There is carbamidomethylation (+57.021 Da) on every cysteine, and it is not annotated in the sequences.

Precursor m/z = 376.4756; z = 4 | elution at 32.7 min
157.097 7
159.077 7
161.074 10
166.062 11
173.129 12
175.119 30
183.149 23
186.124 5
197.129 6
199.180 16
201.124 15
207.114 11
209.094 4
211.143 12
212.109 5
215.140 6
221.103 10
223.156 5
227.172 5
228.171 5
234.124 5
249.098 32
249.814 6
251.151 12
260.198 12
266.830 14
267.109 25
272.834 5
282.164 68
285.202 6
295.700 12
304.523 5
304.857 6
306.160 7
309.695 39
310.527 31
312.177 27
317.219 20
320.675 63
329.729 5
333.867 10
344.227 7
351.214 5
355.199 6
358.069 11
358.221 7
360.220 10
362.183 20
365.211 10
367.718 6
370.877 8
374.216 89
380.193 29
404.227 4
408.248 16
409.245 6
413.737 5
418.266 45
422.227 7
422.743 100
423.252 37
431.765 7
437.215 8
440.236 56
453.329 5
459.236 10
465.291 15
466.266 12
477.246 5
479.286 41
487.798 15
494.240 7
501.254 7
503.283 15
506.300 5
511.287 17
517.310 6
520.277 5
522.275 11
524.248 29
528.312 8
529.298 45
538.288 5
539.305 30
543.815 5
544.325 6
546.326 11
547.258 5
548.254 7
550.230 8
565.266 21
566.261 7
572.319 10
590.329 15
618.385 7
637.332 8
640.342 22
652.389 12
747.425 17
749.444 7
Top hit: RKPVHEPLQTGIK
Confidence: secure
Next best: none
Mods: none; Elemental formula: C67H115N21O18; Calculated mass: 1501.8729 Da; Bond coverage: 8 of 12; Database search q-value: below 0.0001; Protein: ATP synthase subunit alpha (atpA, O66907); Location: 140-152; Observed mass: 1501.873 Da; Residues whose order the peaks leave open: R1-K2, P3-H5, I12-K13
Assigned peaks: 260.198 (y2 +IK), 317.219 (y3 +G), 418.266 (y4 +T), 546.326 (y5 +Q), 285.202 (b2 +RK), 618.385 (b5 +PVH), 309.695 (b5 2+), 747.425 (b6 +E), 374.216 (b6 2+), 249.814 (b6 3+), 422.743 (b7 2+ +P), 282.164 (b7 3+), 479.286 (b8 2+ +L), 201.124 (y4-NH3 2+), 528.312 (y5-H2O), 529.298 (y5-NH3), 365.211 (b6-H2O 2+), 413.737 (b7-H2O 2+), 477.246 (int HEPL)

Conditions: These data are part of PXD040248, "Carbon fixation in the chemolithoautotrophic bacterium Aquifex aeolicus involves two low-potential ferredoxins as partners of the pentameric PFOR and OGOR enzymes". Biological source: Aquifex aeolicus. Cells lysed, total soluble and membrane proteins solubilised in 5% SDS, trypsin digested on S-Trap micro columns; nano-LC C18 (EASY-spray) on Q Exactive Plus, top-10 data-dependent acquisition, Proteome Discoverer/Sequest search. Peptides were generated by digestion with trypsin. Fragmentation = HCD.